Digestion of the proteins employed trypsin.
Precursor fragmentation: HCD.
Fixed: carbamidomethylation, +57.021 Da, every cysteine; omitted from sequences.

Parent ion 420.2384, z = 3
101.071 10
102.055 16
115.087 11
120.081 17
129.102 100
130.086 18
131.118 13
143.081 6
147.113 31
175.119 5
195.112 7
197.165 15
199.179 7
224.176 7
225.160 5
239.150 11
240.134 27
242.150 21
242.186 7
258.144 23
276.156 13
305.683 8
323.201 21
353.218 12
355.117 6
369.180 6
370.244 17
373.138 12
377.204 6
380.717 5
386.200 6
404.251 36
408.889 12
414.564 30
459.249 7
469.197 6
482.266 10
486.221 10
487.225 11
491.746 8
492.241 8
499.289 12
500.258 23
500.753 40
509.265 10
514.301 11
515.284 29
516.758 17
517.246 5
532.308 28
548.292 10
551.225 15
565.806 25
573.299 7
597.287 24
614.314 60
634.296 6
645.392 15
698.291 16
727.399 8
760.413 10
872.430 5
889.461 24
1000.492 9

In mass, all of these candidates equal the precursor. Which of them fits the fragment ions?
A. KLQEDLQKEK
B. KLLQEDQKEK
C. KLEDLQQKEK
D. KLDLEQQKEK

Candidate A, KLQEDLQKEK.

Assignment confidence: secure
Explained peaks: 101.071 is Imm-Q; 102.055 is Imm-E; 129.102 is y1-H2O; 130.086 is y1-NH3; 147.113 is y1; 224.176 is b2-H2O; 225.160 is b2-NH3; 242.150 is internal-LQ; 242.186 is b2; 258.144 is y2-H2O; 276.156 is y2; 323.201 is y5^2; 353.218 is b3-NH3; 370.244 is b3; 373.138 is internal-QED; 380.717 is y6^2; 404.251 is y3; 414.564 is p-NH3^3; 482.266 is b4-NH3; 486.221 is internal-LQED; 499.289 is b4; 500.258 is y8-H2O^2; 500.753 is y8-NH3^2; 509.265 is y8^2; 514.301 is y4-H2O; 515.284 is y4-NH3; 532.308 is y4; 548.292 is b9-NH3^2; 565.806 is y9^2; 597.287 is b5-NH3; 614.314 is b5; 645.392 is y5; 727.399 is b6; 760.413 is y6; 872.430 is y7-NH3; 889.461 is y7; 1000.492 is y8-NH3